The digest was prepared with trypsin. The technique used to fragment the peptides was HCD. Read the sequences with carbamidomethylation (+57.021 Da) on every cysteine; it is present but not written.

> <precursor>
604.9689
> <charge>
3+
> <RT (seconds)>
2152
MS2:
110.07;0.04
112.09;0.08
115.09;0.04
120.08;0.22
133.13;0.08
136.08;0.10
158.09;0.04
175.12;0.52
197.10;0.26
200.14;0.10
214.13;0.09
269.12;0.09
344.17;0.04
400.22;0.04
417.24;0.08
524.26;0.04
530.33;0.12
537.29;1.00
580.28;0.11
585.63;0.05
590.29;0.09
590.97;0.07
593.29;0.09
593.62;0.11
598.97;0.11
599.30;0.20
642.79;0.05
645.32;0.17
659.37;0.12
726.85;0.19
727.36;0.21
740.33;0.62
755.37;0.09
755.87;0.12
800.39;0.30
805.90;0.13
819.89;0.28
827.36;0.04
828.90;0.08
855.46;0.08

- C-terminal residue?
  The residue is arginine (R).

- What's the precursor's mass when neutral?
  Take the m/z, subtract 1.00728, multiply what remains by 3, and you get 1811.885 Da.

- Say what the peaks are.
  112.09 = R-17 immonium | 120.08 = F immonium | 136.08 = Y immonium | 158.09 = y1-17 | 175.12 = y1 | 197.10 = b2-17 | 214.13 = b2 | 344.17 = b3-17 | 417.24 = y3 | 524.26 = b4 | 530.33 = y4 | 537.29 = y9^2 | 598.97 = p-18^3 | 599.30 = p-17^3 | 645.32 = y11^2 | 659.37 = y5 | 726.85 = y12^2 | 727.36 = y12^2 13C | 740.33 = b6 | 755.37 = b13^2 | 755.87 = b13^2 13C | 800.39 = y13^2 | 819.89 = b14^2 | 827.36 = b7 | 855.46 = y7-17

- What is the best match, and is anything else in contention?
  GRFYTDSNGREILER
Conf.: secure, 99%
Next best: none

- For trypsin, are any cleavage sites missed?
  The enzyme failed to cut after R2 and R10, giving a count of 2.